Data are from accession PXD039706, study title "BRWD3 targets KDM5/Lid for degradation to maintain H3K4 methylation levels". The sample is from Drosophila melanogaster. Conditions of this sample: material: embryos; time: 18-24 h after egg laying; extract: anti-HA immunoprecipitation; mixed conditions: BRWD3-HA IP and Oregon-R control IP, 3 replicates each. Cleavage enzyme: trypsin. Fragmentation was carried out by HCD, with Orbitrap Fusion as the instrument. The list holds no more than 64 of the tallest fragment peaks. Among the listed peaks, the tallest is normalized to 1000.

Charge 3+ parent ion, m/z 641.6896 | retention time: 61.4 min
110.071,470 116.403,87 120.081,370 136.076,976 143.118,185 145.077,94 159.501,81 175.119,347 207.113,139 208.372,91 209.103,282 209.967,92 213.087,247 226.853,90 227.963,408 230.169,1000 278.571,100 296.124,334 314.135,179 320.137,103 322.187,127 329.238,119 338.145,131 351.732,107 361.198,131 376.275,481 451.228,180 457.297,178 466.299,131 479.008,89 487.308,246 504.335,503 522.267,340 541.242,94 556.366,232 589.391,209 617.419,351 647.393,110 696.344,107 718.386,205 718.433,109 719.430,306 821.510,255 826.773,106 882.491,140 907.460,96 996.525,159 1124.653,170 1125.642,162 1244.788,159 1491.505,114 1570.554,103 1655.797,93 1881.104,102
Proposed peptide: HAELAPVPDTAGFIQK(tmt) 99%
Elemental formula: C85[13C]4H140N21[15N]O25 | Monoisotopic mass: 1922.0465 Da | Share of listed intensity explained: 46% | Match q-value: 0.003 | Measured neutral mass: 1922.047 Da | Order taken from the database: H1-A2, P6-V7, P8-A11, G12-F13
Fragment assignments: imm. H (110.07), imm. F (120.08), b2 (209.10), intact tag (230.17), int PDT-H2O (296.12), int PDT (314.14), b3-H2O (320.14), b3 (338.15), y1 (376.28), b4 (451.23), y2-NH3 (487.31), y2 (504.34), b5 (522.27), y3 (617.42), b7 (718.39), y5 (821.51)